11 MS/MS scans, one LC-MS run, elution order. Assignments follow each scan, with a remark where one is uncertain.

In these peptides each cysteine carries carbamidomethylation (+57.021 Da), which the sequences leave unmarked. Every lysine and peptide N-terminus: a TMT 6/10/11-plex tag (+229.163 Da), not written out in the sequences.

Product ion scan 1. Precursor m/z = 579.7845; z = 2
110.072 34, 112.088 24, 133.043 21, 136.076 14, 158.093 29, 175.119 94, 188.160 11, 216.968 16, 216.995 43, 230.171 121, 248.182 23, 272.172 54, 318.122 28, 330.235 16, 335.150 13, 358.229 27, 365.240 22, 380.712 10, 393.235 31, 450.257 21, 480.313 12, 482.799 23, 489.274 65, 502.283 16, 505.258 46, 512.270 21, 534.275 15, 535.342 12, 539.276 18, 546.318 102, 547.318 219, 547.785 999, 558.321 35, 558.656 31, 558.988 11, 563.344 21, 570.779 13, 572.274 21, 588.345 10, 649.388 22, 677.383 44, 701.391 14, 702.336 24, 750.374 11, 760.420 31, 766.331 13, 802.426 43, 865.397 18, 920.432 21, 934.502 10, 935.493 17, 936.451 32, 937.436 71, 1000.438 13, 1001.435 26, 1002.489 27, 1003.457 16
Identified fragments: 112.088: imm. R-NH3 | 133.043: imm. C(cam) | 136.076: imm. Y | 158.093: y1-NH3 | 175.119: y1 | 230.171: intact tag | 318.122: y2-NH3 | 335.150: y2 | 365.240: a1 | 393.235: b1 | 450.257: b2 | 535.342: a3 | 547.785: parent-CH4SO^2 | 563.344: b3 | 570.779: parent-H2O^2 | 649.388: a4 | 677.383: b4 | 702.336: y6-CH4SO | 760.420: b5-CH4SO | 766.331: y6
Top hit: YGLNM[+15.9949]CR - 90%

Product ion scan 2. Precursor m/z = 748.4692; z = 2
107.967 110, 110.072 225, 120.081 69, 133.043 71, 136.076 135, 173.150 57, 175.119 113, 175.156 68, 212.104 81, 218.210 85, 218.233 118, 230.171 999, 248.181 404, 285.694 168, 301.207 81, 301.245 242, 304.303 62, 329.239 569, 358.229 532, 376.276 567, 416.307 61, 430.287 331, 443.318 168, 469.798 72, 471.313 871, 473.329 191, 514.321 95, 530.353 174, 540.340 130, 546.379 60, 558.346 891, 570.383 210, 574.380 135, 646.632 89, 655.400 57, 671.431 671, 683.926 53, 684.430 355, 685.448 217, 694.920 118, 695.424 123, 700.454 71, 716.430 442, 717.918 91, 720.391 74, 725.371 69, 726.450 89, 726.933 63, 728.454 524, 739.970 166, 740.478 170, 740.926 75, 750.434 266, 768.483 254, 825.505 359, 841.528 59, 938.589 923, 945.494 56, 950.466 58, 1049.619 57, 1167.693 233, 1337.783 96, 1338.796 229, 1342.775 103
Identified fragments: 230.171: intact tag | 301.245: a1 | 329.239: b1 | 376.276: y1 | 430.287: b2 | 469.798: y7^2 | 530.353: a3 | 540.340: b3-H2O | 558.346: b3 | 574.380: y3 | 655.400: b4 | 671.431: y4 | 728.454: y5 | 768.483: b5 | 825.505: b6 | 841.528: y6 | 938.589: y7 | 1049.619: y8-NH3 | 1167.693: y9
Top hit: VTQPLGPPTK - 99%
From protein: Nitric oxide synthase 1 (Nos1, P29476)

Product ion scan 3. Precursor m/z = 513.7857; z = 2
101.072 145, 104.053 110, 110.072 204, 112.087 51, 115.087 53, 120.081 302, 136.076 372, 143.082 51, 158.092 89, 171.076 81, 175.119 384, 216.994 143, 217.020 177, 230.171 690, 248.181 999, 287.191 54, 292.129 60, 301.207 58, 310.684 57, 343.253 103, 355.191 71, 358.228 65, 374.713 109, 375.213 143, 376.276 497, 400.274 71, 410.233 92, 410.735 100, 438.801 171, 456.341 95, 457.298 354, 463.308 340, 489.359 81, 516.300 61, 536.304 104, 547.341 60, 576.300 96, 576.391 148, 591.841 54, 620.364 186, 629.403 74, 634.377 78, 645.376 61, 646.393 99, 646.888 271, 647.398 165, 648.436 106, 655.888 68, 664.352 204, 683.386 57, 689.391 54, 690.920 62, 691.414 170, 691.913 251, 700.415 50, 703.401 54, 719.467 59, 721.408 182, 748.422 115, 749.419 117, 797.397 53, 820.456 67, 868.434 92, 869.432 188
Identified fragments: 104.053: imm. M | 112.087: imm. R-NH3 | 120.081: imm. F | 158.092: y1-NH3 | 175.119: y1 | 230.171: intact tag | 287.191: b1 | 400.274: b2 | 547.341: b3 | 634.377: b4 | 703.401: b5-H2O | 721.408: b5
Top hit: GIFSSMR - 90%

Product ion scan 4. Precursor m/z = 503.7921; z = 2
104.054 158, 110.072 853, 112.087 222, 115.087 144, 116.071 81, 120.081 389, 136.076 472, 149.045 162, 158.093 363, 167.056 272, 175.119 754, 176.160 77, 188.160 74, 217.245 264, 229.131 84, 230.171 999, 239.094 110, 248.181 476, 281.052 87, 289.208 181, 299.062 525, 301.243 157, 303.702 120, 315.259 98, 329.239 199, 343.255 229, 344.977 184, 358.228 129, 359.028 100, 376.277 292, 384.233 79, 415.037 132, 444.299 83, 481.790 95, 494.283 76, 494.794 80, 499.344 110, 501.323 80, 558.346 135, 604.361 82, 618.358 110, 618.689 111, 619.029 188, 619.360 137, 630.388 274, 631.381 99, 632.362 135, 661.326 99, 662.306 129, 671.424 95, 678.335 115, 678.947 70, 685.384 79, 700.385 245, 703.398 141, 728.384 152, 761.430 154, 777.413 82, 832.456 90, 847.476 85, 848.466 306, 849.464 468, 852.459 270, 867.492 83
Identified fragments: 104.054: imm. M | 112.087: imm. R-NH3 | 158.093: y1-NH3 | 175.119: y1 | 229.131: y2-NH3 | 230.171: intact tag | 301.243: a1 | 329.239: b1 | 494.794: parent-H2O^2 | 499.344: b3 | 630.388: b4 | 661.326: y6-NH3 | 678.335: y6 | 761.430: b5 | 832.456: b6
Top hit: VLGMMAR - 95%

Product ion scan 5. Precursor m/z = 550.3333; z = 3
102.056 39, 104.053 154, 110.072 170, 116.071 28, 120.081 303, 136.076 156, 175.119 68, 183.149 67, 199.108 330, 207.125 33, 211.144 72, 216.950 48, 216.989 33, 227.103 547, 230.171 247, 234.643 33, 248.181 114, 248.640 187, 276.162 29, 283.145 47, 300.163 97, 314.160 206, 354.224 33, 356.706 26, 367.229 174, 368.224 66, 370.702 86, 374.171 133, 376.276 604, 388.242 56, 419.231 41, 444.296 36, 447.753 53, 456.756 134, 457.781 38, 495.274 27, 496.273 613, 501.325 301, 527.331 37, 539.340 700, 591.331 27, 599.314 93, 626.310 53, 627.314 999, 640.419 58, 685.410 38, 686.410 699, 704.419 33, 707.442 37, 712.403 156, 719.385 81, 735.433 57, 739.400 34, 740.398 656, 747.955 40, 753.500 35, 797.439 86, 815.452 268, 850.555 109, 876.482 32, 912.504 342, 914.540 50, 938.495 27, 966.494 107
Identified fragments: 104.053: imm. M | 110.072: imm. H | 175.119: y1 | 230.171: intact tag | 368.224: b5^2 | 388.242: b2 | 444.296: y4 | 457.781: y8^2 | 501.325: b3 | 527.331: y5-CH4SO | 591.331: y5 | 640.419: y6-CH4SO | 704.419: y6 | 707.442: a5 | 735.433: b5 | 753.500: y7-CH4SO | 850.555: y8-CH4SO | 914.540: y8
Top hit: SAIPHPLIM[+15.9949]GVIR - 90%
From protein: COP9 signalosome complex subunit 2 (Cops2, P61203)
Looks chimeric with: HEMLPEFYK, 3+, precursor 551.30. Ions: 376.276: y1 | 496.273: b2 | 539.340: y2 | 627.314: b3 | 686.410: y3 | 740.398: b4 | 815.452: y4 | 912.504: y5 | 966.494: b6

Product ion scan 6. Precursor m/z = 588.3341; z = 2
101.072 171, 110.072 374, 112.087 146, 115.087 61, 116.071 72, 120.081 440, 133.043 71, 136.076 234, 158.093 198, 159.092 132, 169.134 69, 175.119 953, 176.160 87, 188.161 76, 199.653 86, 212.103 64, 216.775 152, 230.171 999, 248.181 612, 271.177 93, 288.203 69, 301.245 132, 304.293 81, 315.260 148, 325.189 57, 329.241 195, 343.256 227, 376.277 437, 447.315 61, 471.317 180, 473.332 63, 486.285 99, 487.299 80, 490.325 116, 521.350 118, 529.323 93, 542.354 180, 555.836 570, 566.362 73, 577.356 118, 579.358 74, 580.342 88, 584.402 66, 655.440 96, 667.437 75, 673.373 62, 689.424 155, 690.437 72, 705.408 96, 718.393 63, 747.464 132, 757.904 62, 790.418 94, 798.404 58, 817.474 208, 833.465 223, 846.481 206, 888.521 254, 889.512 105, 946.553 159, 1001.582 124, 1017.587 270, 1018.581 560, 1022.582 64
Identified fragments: 112.087: imm. R-NH3 | 133.043: imm. C(cam) | 158.093: y1-NH3 | 159.092: imm. W | 175.119: y1 | 230.171: intact tag | 471.317: b3 | 584.402: b4 | 655.440: b5
Top hit: GALLAWCR - 90%
From protein: MICAL-like protein 1 (Micall1, D3ZQL6)
Looks chimeric with: LQAFQALR, 2+, precursor 588.36. Ions: 288.203: y2 | 487.299: y4 | 705.408: y6 | 817.474: b5 | 833.465: y7

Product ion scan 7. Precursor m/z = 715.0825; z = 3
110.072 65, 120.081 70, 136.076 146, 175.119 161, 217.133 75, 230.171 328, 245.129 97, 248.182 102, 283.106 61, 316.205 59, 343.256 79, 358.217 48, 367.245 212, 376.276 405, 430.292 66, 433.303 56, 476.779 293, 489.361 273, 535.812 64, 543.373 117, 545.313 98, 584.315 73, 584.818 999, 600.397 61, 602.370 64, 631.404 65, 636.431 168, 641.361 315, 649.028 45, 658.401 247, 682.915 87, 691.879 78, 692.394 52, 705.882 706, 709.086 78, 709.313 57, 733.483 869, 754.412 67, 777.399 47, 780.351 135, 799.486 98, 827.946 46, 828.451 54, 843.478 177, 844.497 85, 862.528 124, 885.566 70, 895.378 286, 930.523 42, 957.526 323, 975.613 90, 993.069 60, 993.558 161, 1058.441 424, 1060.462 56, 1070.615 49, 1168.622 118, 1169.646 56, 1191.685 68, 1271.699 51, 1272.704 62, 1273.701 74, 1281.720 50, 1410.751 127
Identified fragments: 120.081: imm. F | 136.076: imm. Y | 217.133: int. PF-CO | 230.171: intact tag | 245.129: int. PF | 367.245: y4^2 | 376.276: y1 | 476.779: b4^2 | 489.361: y2 | 584.818: b6^2 | 636.431: y3 | 641.361: b7^2 | 705.882: b8^2 | 709.086: parent-H2O^3 | 733.483: y4 | 754.412: b9^2 | 827.946: b10^2 | 828.451: b10^2 iso1 | 862.528: y5 | 975.613: y6 | 1168.622: b6 | 1191.685: y8 | 1281.720: b7 | 1410.751: b8
Top hit: KYSDTDIEPFLK - 99%
From protein: Cytoskeleton-associated protein 5 (Ckap5, A0A8I6ALB1)

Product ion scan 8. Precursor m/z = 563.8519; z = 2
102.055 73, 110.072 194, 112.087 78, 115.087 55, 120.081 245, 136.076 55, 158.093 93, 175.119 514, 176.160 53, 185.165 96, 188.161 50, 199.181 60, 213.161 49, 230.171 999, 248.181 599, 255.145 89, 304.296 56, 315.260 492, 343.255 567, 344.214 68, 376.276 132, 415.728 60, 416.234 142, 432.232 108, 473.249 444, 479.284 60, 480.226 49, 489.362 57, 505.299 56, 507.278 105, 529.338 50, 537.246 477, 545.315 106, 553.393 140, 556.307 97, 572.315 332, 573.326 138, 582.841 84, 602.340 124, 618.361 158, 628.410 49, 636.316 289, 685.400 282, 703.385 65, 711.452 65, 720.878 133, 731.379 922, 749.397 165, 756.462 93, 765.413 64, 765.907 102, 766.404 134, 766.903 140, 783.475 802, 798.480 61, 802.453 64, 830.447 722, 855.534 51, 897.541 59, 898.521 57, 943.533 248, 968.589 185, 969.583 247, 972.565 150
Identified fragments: 112.087: imm. R-NH3 | 158.093: y1-NH3 | 175.119: y1 | 230.171: intact tag | 255.145: y2-NH3 | 529.338: b2 | 628.410: b3 | 711.452: y6 | 756.462: b4 | 855.534: b5
Top hit: WLVQVPR - 90%
From protein: AMP deaminase 2 (Ampd2, Q02356)
Looks chimeric with: SDIGEVILVGGM[+15.9949]TR, 3+, precursor 564.65. Ions: 432.232: b2 | 480.226: y4 | 537.246: y5 | 545.315: b3 | 602.340: b4 | 636.316: y6 | 731.379: b5 | 749.397: y7 | 830.447: b6 | 943.533: b7

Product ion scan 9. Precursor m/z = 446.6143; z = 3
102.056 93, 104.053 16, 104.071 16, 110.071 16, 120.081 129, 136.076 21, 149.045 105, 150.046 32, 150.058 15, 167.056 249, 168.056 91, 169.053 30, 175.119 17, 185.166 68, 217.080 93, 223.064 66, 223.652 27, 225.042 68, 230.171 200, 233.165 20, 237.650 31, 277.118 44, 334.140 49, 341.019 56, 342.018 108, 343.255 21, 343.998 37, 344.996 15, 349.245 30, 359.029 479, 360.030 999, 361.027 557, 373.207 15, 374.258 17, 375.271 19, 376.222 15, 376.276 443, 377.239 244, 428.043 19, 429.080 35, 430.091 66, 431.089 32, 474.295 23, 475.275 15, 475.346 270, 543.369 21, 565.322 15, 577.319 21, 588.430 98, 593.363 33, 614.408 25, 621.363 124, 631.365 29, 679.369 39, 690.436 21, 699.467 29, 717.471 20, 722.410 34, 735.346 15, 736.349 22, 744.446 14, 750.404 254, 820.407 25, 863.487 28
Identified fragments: 102.056: imm. E | 120.081: imm. F | 230.171: intact tag | 349.245: a1 | 376.276: y1 | 377.239: b1 | 474.295: b2 | 475.346: y2 | 588.430: y3 | 593.363: a3 | 621.363: b3 | 699.467: y4-H2O | 717.471: y4 | 722.410: a4 | 750.404: b4 | 863.487: b5
Top hit: FPFEIVK - 55% / FPFELVK - 40%
The I/L forms fit the peaks equally well.

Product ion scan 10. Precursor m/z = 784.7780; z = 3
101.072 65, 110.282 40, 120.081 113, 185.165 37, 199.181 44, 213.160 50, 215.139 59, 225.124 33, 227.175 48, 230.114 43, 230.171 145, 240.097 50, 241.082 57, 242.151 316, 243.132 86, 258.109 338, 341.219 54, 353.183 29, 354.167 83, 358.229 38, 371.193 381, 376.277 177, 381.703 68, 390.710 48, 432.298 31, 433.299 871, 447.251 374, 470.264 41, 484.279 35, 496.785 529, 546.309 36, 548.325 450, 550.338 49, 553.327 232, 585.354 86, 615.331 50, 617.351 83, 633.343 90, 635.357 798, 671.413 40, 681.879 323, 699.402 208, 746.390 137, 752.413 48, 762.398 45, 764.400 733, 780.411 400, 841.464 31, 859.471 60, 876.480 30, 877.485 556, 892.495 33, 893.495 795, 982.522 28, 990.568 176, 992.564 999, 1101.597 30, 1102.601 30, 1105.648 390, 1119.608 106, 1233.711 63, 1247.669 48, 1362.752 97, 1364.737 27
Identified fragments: 101.072: imm. Q | 120.081: imm. F | 185.165: int. LV-CO | 199.181: int. IL-CO | 213.160: int. LV | 215.139: int. EI-CO | 225.124: int. EI-H2O | 227.175: int. IL | 230.114: int. QE-CO | 230.171: intact tag | 240.097: int. QE-H2O | 242.151: int. LQ | 243.132: int. EI | 258.109: int. QE | 341.219: int. VLQ | 353.183: int. LQE-H2O | 358.229: b1 | 371.193: int. LQE | 376.277: y1 | 433.299: y2 | 470.264: int. VLQE | 484.279: int. LQEI | 546.309: b3 | 548.325: y3 | 615.331: b4-H2O | 617.351: y4-H2O | 633.343: b4 | 635.357: y4 | 746.390: y5-H2O | 752.413: a5 | 762.398: b5-H2O | 764.400: y5 | 780.411: b5 | 859.471: y6-H2O | 877.485: y6 | 893.495: b6 | 990.568: y7 | 992.564: b7 | 1101.597: y8-H2O | 1102.601: y8-H2O iso1 | 1105.648: b8 | 1119.608: y8 | 1233.711: b9 | 1247.669: y9 | 1362.752: b10
Top hit: QSTSFLVLQEILESDGK - 99%
From protein: PDZ and LIM domain protein 1 (Pdlim1, P52944)

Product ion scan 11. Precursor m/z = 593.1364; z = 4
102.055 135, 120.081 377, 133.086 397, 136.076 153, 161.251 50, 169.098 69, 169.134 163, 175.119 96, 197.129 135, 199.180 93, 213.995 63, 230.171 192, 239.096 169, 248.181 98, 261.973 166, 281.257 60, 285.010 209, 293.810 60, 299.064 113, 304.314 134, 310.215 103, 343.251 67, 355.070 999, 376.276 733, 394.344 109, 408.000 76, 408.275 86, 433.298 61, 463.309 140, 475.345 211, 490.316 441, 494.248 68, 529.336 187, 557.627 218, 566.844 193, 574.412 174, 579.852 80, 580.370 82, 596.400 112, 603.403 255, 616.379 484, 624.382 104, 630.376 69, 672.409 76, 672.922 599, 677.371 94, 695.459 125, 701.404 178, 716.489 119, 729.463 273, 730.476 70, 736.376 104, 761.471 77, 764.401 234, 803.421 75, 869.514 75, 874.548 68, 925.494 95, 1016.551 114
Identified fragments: 230.171: intact tag | 310.215: int. LPV | 376.276: y1 | 490.316: y2 | 566.844: b6^2 | 603.403: y3 | 616.379: b7^2 | 672.922: b8^2 | 716.489: y4 | 729.463: b9^2
Top hit: VKDSMLVLLPVLLNK - 99%
From protein: Syntaxin binding protein 3 (Stxbp3, Q99PV2)

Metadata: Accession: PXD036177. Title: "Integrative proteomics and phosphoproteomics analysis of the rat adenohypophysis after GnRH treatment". In terms of species, the sample is from Rattus norvegicus. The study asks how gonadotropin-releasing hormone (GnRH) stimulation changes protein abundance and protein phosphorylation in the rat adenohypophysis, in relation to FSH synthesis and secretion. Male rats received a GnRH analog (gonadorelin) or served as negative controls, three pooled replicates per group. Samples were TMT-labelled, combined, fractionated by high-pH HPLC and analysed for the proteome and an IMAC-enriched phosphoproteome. Conditions of this sample: material: adenohypophysis; multiplexed conditions: negative control and GnRH (gonadorelin) treated. Proteins were digested with trypsin. Instrument = Q Exactive HF; fragmentation = HCD.